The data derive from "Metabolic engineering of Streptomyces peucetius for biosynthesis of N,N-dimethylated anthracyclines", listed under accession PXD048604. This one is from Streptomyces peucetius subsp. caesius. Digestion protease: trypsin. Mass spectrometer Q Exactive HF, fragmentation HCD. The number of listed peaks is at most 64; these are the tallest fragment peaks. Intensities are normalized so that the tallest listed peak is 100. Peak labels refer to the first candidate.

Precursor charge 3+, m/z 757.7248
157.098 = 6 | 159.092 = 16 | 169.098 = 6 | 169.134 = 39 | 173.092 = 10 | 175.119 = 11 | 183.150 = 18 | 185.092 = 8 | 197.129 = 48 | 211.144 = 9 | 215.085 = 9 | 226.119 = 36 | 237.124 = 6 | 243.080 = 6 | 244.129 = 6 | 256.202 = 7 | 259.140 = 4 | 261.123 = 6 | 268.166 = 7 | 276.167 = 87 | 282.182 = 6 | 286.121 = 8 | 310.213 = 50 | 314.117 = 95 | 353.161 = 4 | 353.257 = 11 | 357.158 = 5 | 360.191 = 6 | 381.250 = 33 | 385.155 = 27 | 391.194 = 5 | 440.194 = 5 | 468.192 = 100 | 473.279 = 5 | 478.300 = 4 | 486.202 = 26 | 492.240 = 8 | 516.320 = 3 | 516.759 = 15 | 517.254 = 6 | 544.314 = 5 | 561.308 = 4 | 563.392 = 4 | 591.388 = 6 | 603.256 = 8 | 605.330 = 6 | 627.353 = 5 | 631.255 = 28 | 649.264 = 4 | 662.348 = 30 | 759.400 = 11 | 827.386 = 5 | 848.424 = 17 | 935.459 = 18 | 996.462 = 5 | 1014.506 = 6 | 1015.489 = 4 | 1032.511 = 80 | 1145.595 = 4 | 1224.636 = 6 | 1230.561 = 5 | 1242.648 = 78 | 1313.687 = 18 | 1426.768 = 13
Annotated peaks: 157.098 [int. PS-28], 159.092 [imm(W)], 169.098 [int. AP], 169.134 [int. PV-28], 173.092 [int. AT], 175.119 [y(1)], 183.150 [int. PL-28], 185.092 [int. PS], 197.129 [int. PV], 211.144 [int. PL], 215.085 [a(2)], 226.119 [int. AAT-18], 243.080 [b(2)], 244.129 [int. AAT], 259.140 [y(2)-17], 261.123 [int. YP], 276.167 [y(2)], 282.182 [int. LAP], 286.121 [a(3)], 310.213 [int. PVL], 314.117 [b(3)], 357.158 [a(4)], 360.191 [int. YPV], 381.250 [int. PVLA], 385.155 [b(4)], 391.194 [y(3)], 468.192 [b(5)-18], 473.279 [int. YPVL], 478.300 [int. PVLAP], 486.202 [b(5)], 492.240 [y(4)], 516.759 [y(9)(2+)], 591.388 [int. PVLAPL], 605.330 [y(5)], 631.255 [b(6)-18], 649.264 [b(6)], 662.348 [y(6)], 848.424 [y(7)], 935.459 [y(8)], 1014.506 [y(9)-18], 1015.489 [y(9)-17], 1032.511 [y(9)], 1145.595 [y(10)], 1224.636 [y(11)-18], 1242.648 [y(11)], 1313.687 [y(12)], 1426.768 [y(13)]
Best hit: C[Pyro-carbamidomethyl]VAATYPVLAPLPSWGLTDTR
How sure: likely